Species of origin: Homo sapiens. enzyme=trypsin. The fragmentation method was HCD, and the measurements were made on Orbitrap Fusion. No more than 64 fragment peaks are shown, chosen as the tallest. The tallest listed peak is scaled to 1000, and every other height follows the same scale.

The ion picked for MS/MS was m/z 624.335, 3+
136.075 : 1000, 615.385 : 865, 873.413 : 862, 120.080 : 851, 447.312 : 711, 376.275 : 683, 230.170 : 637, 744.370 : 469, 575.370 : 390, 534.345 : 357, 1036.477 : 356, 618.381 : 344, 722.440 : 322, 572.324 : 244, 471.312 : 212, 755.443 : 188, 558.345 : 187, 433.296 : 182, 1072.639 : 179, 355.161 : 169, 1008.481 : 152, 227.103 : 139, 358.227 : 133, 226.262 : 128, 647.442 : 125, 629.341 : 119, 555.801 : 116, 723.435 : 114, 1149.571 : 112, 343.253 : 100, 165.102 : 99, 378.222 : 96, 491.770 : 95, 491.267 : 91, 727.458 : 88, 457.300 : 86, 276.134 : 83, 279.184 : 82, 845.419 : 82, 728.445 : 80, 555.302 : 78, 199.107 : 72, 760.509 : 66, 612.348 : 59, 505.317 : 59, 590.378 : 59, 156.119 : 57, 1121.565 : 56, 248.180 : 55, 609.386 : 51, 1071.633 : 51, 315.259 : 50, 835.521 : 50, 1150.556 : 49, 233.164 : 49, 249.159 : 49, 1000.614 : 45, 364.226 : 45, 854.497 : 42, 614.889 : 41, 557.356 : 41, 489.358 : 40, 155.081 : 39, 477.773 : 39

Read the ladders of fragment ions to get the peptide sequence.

Neutral mass 1869.983 Da (precursor m/z 624.335, 3+).

y series read C-terminus first; origin at water plus a proton (19.018):
y1 376.275: +357.257 = K(+229.16)
y2 447.312: +71.037 = A
y3 575.370: +128.058 = Q
y4 722.440: +147.070 = F
y5 835.521: +113.081 = L/I
The whole peptide (MH+) lies 1035.47 above the last y ion, matching a stretch of undetermined residues

b series from the N-terminal end, starting value H+ (1.007):
b1 343.253: +342.246 = L/I with the terminal +229.16
b2 457.300: +114.047 = N
b3 572.324: +115.024 = D
b4 629.341: +57.017 = G
b5 744.370: +115.029 = a mass that would fit D
b6 873.413: +129.043 = E
b7 1036.477: +163.064 = Y
b8 1149.571: +113.094 = L/I

What the steps support is (+229.16)-LNDG<115.029>EYLFQAK(+229.16); they leave the rest open. Mass does not tell L from I, so L stands for either.

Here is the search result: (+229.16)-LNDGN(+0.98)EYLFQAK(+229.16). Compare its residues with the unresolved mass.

115.029 = N(+0.98) (calculated 115.027)
Whole peptide: calculated 1869.988 Da, measured 1869.983.

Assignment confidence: 99%
Fragment assignments: {"y1": 376.28, "y2": 447.31, "y3": 575.37, "y4": 722.44, "y5": 835.52, "b1": 343.25, "b2": 457.30, "b3": 572.32, "b4": 629.34, "b5": 744.37, "b6": 873.41, "b7": 1036.48, "b8": 1149.57, "y3-H2O": 557.36, "y3-NH3": 558.35, "y7-NH3++": 555.80, "b3-NH3": 555.30, "a1": 315.26, "a6": 845.42, "a7": 1008.48, "a8": 1121.57, "int FQ": 276.13, "F immonium": 120.08, "Y immonium": 136.08, "cleaved tag": 230.17}